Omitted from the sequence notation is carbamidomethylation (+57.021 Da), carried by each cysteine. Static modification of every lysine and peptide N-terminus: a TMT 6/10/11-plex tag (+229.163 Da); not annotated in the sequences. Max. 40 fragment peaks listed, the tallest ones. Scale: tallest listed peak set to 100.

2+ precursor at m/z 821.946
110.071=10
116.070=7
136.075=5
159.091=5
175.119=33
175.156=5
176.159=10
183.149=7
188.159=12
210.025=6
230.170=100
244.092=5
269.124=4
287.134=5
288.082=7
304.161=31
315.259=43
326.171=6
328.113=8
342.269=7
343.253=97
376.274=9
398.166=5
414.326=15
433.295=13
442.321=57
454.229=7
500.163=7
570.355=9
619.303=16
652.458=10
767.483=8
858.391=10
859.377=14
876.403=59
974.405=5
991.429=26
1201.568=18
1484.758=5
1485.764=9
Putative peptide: LVPLN(deam)QESVEER
Reliability: secure
Molecular formula: C68[13C]4H120N17[15N]O25; Calculated mass: 1641.8777 Da; Intensity explained: 79%; From protein: Nuclear pore complex protein Nup93 (NUP93, Q8N1F7); Position in protein: 719-730; Order not fixed by the main ion series: P3-L4, Q6-E7, S8-E10
Identified fragments:
175.119	y1+
230.170	intact tag
244.092	int. N(deam)Q
287.134	y2-NH3+
304.161	y2+
315.259	a1+
326.171	int. PLN(deam)
343.253	b1+
414.326	a2+
442.321	b2+
454.229	int. PLN(deam)Q
619.303	y5+
652.458	b4+
767.483	b5+
858.391	y7-H2O+
859.377	y7-NH3+
876.403	y7+
974.405	y8-NH3+
991.429	y8+
1201.568	y10+

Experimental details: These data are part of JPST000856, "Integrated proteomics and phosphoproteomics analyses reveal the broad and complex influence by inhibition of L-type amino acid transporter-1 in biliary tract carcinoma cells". The sample originates from Homo sapiens. Experimental condition: strain: KKU-100; material: biliary tract cancer cells; extract: whole proteome. The proteins were cleaved with trypsin. The data come from Q Exactive.